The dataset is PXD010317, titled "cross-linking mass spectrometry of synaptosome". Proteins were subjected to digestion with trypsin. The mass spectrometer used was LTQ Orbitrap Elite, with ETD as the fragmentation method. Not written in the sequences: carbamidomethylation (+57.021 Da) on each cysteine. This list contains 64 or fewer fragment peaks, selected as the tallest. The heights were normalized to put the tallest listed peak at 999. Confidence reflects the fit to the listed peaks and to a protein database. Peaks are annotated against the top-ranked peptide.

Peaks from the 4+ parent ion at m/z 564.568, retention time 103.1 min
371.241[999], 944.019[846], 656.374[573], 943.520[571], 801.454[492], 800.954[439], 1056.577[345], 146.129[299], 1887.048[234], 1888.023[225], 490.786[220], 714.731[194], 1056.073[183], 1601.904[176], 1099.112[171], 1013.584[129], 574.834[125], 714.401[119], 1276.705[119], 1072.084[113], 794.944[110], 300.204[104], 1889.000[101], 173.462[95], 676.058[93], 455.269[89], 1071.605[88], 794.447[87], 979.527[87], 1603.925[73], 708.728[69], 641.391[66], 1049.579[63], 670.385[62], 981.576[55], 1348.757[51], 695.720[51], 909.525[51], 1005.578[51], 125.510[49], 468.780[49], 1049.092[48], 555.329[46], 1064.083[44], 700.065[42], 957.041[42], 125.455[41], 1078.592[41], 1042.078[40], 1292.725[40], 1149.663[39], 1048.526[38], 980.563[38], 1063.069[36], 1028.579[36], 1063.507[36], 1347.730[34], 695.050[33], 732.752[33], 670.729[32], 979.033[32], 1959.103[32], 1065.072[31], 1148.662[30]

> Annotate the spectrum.
c1 146.13
c3 300.20
c4 371.24
c9++ 455.27
c10++ 490.79
c6 555.33
c12++ 574.83
y6 641.39
c7 656.37
c20+++ 676.06
c21+++ 714.40
c21+++ 13C 714.73
z15++ 800.95
z15++ 13C 801.45
c9 909.53
z18++ 943.52
z18++ 13C 944.02
c19++ 957.04
z19++ 979.03
c10 980.56
c20++ 1013.58
z21++ 1056.07
z21++ 13C 1056.58
c12 1148.66
c12 13C 1149.66
z12 1276.71
y12 1292.73
z13+H 1348.76
z15+H 1601.90
z18+H 1887.05

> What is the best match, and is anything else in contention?
KGPASPTRPAAPRPTEAPLLDL (confident, 99%)

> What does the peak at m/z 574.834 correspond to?
Identity of m/z 574.834: c12++ - the first 12 residues (KGPASPTRPAAP), charge 2+.

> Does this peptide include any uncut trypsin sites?
The peptide has 1, after K1.